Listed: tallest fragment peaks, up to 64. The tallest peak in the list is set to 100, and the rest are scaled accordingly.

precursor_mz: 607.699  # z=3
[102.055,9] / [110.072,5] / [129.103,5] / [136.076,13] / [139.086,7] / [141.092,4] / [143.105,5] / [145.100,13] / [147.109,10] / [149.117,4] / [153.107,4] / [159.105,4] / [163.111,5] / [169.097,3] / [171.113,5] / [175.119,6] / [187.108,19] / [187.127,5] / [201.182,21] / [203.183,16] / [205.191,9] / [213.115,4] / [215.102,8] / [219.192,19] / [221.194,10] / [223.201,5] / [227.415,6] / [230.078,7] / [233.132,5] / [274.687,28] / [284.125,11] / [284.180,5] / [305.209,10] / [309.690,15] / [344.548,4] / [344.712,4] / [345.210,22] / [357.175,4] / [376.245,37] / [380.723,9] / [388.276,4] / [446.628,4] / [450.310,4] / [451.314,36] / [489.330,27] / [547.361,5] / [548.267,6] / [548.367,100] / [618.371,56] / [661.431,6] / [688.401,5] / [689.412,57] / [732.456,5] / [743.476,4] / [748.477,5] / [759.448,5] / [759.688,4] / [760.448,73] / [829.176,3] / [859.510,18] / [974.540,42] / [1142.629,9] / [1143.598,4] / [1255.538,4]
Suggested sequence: [+304.2054]-AIEAAVDVSLPK[+304.2054] 0.99
Intensity explained: 63%; Observed mass: 1820.075 Da
Fragment matches: imm. E 102.055 | VS-H2O internal 169.097 | AV internal 171.113 | VS internal 187.108 | VD internal 215.102 | y2²⁺ 274.687 | intact tag 305.209 | AAVD internal 357.175 | b1 376.245 | y1 451.314 | b2 489.330 | y2 548.367 | b3 618.371 | b4 689.412 | y4 748.477 | b5 760.448 | b6 859.510 | b7 974.540 | b9-H2O 1142.629

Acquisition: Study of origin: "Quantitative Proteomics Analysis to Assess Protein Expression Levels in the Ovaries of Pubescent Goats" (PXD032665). Organism(s): Capra hircus. Sample details: strain: Anhui white goat; material: ovary; itraq mix: prepubertal and pubertal ovaries. Digestion was done with trypsin. What were the spectra measured on? Q Exactive HF.